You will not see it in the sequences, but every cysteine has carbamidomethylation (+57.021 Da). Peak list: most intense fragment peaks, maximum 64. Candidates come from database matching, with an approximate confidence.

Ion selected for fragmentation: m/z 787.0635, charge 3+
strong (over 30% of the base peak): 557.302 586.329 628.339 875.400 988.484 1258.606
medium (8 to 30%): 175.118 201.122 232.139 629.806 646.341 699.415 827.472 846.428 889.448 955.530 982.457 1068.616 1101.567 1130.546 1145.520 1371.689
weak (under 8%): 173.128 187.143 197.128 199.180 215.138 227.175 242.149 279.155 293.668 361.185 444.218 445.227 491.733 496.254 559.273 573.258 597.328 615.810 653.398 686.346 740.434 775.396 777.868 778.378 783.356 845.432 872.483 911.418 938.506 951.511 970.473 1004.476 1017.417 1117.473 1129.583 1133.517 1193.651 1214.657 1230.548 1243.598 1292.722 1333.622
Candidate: KFGYTGEQAYLLLSCAPVEGR (confidence 0.99)
Mods: only the fixed ones
Error: +0.4 ppm
Intensity explained: 61%
Measured neutral mass: 2358.169 Da
Order not shown by the fragments: K1-Y4, T5-Q8, S14-C15, P17-V18
Peak labels: 173.128 internal-LS-CO, 175.118 y1+, 197.128 internal-PV, 199.180 internal-LL-CO, 201.122 internal-LS, 227.175 internal-LL, 232.139 y2+, 279.155 y5++, 361.185 y3+, 491.733 b9++, 496.254 b4+, 557.302 y5+, 573.258 b10++, 628.339 y6+, 629.806 b11++, 686.346 b12++, 875.400 y8+, 911.418 b8+, 970.473 y9-H2O+, 982.457 b9+, 988.484 y9+, 1101.567 y10+, 1145.520 b10+, 1214.657 y11+, 1258.606 b11+, 1371.689 b12+

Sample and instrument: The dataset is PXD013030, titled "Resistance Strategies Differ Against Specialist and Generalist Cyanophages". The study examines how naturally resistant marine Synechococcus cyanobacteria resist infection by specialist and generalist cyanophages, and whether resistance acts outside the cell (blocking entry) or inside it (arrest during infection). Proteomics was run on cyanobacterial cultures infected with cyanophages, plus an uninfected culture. The sample: organism: Synechococcus; treatment: cyanophage infection. The protease here was trypsin. Acquired on Q Exactive with HCD.